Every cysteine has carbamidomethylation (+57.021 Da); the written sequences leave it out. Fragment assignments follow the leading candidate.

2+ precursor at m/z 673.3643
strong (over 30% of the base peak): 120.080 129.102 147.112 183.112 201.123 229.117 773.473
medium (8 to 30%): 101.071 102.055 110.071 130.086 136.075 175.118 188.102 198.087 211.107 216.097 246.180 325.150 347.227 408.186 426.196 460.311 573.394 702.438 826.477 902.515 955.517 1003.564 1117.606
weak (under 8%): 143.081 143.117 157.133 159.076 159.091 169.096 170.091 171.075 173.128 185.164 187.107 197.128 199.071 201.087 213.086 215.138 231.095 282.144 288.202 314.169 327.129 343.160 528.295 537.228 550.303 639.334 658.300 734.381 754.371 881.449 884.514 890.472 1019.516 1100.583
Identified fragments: 147.112 (y1+) | 246.180 (y2+) | 347.227 (y3+) | 460.311 (y4+) | 573.394 (y5+) | 702.438 (y6+) | 773.473 (y7+) | 902.515 (y8+) | 1003.564 (y9+) | 1117.606 (y10+) | 229.117 (b2+) | 343.160 (b3+) | 129.102 (y1-H2O+) | 130.086 (y1-NH3+) | 1100.583 (y10-NH3+) | 550.303 (y10-H2O++) | 211.107 (b2-H2O+) | 325.150 (b3-H2O+) | 426.196 (b4-H2O+) | 102.055 (a1+) | 201.123 (a2+) | 188.102 (internal NT-CO) | 197.128 (internal LT-H2O) | 198.087 (internal NT-H2O) | 201.087 (internal EA) | 213.086 (internal TE-H2O) | 215.138 (internal LT) | 216.097 (internal NT) | 231.095 (internal TE) | 314.169 (internal AEL)
Peptide matches:
#1 EVNTEAELLTVK, confident
PTMs: none
Elemental formula: C58H100N14O22
Monoisotopic mass: 1344.7137 Da
Matched intensity: 62%
From protein: Phospholipid scramblase (PTTT1_LOCUS33707, A0A8J9T0C1)
Location: 85-96

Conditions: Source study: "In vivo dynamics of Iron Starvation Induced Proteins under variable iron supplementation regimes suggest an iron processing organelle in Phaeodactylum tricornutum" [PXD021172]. The sample was taken from Phaeodactylum tricornutum. Recorded for this sample: material: cells. The enzyme used for digestion was trypsin. The measurements were made on Q Exactive Plus.